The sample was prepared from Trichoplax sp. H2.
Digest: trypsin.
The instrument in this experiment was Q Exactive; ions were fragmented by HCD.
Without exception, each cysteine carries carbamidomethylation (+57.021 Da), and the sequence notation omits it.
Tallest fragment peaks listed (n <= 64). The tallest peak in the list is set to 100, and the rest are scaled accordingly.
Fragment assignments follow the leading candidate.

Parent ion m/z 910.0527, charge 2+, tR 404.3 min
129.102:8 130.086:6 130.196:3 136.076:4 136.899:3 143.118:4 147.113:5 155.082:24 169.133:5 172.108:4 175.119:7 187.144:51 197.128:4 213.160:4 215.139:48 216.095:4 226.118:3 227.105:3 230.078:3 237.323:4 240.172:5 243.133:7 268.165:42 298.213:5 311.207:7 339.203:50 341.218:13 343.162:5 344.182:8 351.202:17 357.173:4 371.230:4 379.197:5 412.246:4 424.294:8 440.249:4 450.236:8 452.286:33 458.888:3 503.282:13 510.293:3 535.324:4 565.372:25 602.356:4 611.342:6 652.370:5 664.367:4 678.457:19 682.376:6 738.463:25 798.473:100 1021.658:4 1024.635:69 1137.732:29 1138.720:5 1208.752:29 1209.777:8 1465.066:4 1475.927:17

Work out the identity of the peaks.
147.113 = y1 +K, 503.282 = y4 +DQI, 602.356 = y5 +V, 798.473 = y7 +PV, 1024.635 = y9 +LL, 1137.732 = y10 +I, 1208.752 = y11 +A, 1475.927 = y14 +PGL, 738.463 = y14^2+, 215.139 = b2 +TL, 344.182 = b3 +E, 611.342 = b6 +PGL, 682.376 = b7 +A, 129.102 = y1-H2O, 130.086 = y1-NH3, 371.230 = y3-NH3, 197.128 = b2-H2O, 664.367 = b7-H2O, 187.144 = a2, 155.082 = int. PG, 227.105 = int. EP, 243.133 = int. LE, 268.165 = int. PGL, 298.213 = int. LAI, 339.203 = int. PGLA, 343.162 = int. VDQ, 452.286 = int. PGLAI, 565.372 = int. PGLAIL, 652.370 = int. PVVDQI

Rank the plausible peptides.
TLEPGLAILLPVVDQIK
Assignment confidence: 0.99

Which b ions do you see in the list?
b2, b3, b6 and b7.

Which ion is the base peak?
The ion y7 accounts for m/z 798.473: the last 7 residues (PVVDQIK), charge 1+.